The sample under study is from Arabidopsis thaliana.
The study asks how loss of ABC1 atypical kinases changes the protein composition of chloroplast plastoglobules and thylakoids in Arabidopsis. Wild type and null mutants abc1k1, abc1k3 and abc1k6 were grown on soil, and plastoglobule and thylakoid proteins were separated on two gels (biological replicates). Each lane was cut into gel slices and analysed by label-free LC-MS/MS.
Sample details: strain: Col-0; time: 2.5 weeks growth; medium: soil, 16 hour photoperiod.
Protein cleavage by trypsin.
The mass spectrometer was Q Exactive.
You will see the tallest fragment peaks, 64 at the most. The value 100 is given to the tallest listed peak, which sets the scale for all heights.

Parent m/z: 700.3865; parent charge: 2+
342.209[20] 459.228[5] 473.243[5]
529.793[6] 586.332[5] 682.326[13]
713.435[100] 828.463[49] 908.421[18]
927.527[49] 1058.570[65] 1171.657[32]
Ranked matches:
* EVIMVDPLEAKR (confidence 0.90)
Elemental formula: C61H106N16O19S
Calculated mass: 1398.7541 Da
Intensity explained: 91%
Backbone bonds with an ion: 5 of 11
Peak annotations:
- b3+, 342.209
- internal-IMVD, 459.228
- b4+, 473.243
- y9++, 529.793
- y10++, 586.332
- y6+, 713.435
- y7+, 828.463
- y8+, 927.527
- y9+, 1058.570
- y10+, 1171.657